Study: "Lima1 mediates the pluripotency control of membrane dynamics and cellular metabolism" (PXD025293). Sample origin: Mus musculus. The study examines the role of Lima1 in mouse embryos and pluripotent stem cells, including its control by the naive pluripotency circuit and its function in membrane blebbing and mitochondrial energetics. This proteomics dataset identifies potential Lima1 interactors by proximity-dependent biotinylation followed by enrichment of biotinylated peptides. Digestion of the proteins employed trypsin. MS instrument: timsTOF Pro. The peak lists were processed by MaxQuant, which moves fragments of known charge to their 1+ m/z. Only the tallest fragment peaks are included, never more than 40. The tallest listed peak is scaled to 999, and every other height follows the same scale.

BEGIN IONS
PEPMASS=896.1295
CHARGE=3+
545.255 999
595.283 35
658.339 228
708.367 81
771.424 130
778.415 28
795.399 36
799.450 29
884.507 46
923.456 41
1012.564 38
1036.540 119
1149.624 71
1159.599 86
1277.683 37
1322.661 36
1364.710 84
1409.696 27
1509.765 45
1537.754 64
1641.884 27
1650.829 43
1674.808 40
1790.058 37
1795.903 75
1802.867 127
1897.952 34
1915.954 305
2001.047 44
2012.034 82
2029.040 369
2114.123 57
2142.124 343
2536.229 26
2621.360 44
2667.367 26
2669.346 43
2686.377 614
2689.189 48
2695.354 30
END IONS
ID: SHQELISQLLQSYM(+15.99)QLLLPGDEK (secure)
Mods: oxidation on M14
Chemical formula: C118H192N30O39S
Calculated mass: 2685.3684 Da
Measured neutral mass: 2685.367 Da
Ions assigned: 545.255 (y5) | 658.339 (y6 +L) | 771.424 (y7 +L) | 884.507 (y8 +L) | 1012.564 (y9 +Q) | 1159.599 (y10 +M(+15.99)) | 1322.661 (y11 +Y) | 1409.696 (y12 +S) | 1537.754 (y13 +Q) | 1650.829 (y14 +L) | 595.283 (b5) | 708.367 (b6 +I) | 795.399 (b7 +S) | 923.456 (b8 +Q) | 1036.540 (b9 +L) | 1149.624 (b10 +L) | 1277.683 (b11 +Q) | 1364.710 (b12 +S) | 1674.808 (b14 +YM(+15.99)) | 1802.867 (b15 +Q) | 1915.954 (b16 +L) | 2029.040 (b17 +L) | 2142.124 (b18 +L) | 1509.765 (b13-H2O) | 1897.952 (b16-H2O) | 2001.047 (a17) | 2114.123 (a18) | 2686.377 (p)